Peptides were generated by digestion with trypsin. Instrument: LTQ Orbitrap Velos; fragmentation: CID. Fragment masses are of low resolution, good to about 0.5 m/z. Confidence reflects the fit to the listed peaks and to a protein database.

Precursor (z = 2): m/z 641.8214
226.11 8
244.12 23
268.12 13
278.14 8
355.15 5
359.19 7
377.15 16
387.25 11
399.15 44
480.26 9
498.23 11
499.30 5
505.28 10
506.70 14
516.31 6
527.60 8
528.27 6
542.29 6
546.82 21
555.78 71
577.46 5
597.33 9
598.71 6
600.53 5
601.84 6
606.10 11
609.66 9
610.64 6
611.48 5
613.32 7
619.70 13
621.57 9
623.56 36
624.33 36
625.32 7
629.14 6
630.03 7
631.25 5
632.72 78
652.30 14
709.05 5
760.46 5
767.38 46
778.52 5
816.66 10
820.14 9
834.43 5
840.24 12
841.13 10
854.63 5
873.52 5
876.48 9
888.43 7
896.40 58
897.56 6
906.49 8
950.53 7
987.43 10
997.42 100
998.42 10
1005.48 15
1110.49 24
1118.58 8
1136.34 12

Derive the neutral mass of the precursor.
1281.628 Da; that is (m/z − 1.00728) times 2.

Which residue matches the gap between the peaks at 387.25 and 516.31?
The interval measures 129.06 and matches glutamate (E), residue mass 129.04.

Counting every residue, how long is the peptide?
11 residues long.

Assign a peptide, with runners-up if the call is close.
ATITEDFQVMK [99%]

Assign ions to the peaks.
m/z 997.42: y8
m/z 632.72: precursor-H2O^2
m/z 555.78: y9^2
m/z 896.40: y7
m/z 767.38: y6
m/z 1110.49: y9
m/z 546.82: y9-H2O^2
m/z 377.15: y3
m/z 1005.48: b9
m/z 652.30: y5
m/z 268.12: b3-H2O
m/z 387.25: b4
m/z 498.23: b5-H2O
m/z 987.43: b9-H2O
m/z 998.42: y8 M+1
m/z 505.28: y4
m/z 597.33: y10-H2O^2
m/z 906.49: b8
m/z 1118.58: b10-H2O
m/z 278.14: y2
m/z 888.43: b8-H2O
m/z 613.32: b6-H2O
m/z 897.56: y7 M+1
m/z 516.31: b5
m/z 631.25: b6
m/z 760.46: b7-H2O